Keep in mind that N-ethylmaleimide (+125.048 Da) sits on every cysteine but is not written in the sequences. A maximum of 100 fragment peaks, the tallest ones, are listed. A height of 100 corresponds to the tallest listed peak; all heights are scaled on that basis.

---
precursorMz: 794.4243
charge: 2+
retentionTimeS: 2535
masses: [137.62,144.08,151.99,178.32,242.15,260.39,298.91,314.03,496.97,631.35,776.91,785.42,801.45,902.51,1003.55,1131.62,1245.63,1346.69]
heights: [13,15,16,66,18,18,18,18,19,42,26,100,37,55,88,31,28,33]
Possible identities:
1. QLTNQTTGLTNQIR (prob. 99%)
Mods: none | Theoretical neutral mass: 1586.8376 Da | Precursor mass error: -2.3 ppm | Explained intensity: 67% | Observed mass: 1586.834 Da | Termini: one end was not made by the enzyme
Peak identities: b2+ 242.15; y5+ 631.35; p-H2O++ 785.42; y7+ 801.45; y8+ 902.51; y9+ 1003.55; y10+ 1131.62; y11+ 1245.63; y12+ 1346.69

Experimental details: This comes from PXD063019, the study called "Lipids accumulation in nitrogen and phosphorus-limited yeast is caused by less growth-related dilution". Organisms in this study: Yarrowia lipolytica and Rhodotorula toruloides. Experimental condition: strain: IFO0880; material: cells; method: label-free data-dependent acquisition, Orbitrap Fusion Lumos. Peptides were generated by digestion with trypsin. These are HCD spectra.